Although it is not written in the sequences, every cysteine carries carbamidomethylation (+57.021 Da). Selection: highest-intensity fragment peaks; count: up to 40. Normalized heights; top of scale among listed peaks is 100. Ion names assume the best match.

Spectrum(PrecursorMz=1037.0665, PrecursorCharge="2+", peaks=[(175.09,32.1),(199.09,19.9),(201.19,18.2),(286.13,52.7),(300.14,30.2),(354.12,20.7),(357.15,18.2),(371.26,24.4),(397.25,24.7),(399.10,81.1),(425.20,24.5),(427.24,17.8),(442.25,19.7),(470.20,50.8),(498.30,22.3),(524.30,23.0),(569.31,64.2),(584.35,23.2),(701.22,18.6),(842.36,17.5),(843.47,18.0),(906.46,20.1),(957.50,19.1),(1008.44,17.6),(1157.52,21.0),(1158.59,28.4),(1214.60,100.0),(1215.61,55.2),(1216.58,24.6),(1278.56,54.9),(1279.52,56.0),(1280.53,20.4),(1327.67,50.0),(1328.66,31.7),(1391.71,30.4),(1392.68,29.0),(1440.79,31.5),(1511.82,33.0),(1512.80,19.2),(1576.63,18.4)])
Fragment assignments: 175.09: y1, 906.46: y8, 1278.56: y12, 1391.71: y13, 286.13: b3, 399.10: b4, 498.30: b5, 569.31: b6, 371.26: a4 or y3-18, 1392.68: y13 iso1
Leading candidate: VADLVAILGSIDIIM(+15.99)GSVDR (high, 90%)
PTMs: oxidation on M15
Chemical formula: C90H157N23O30S
Calculated monoisotopic mass: 2072.1187 Da
Matched intensity: 32%
Bonds covered: 8 of 19
Source protein: NAD(P)H-quinone oxidoreductase subunit H (ndhH, Q10VG2)
Residues: 375-394
Species: Trichodesmium erythraeum
Precursor neutral mass: 2072.118 Da
Residues the ladder does not order: V1-D3, G9-D12, I13-D19

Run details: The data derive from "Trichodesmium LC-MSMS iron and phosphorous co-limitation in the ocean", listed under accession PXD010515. The sample was taken from Trichodesmium erythraeum IMS101. Recorded for this sample: strain: IMS101. Protease used: trypsin. Measurements were performed with Orbitrap Fusion as the instrument. Low-resolution MS/MS; allow 0.5 m/z on fragment masses.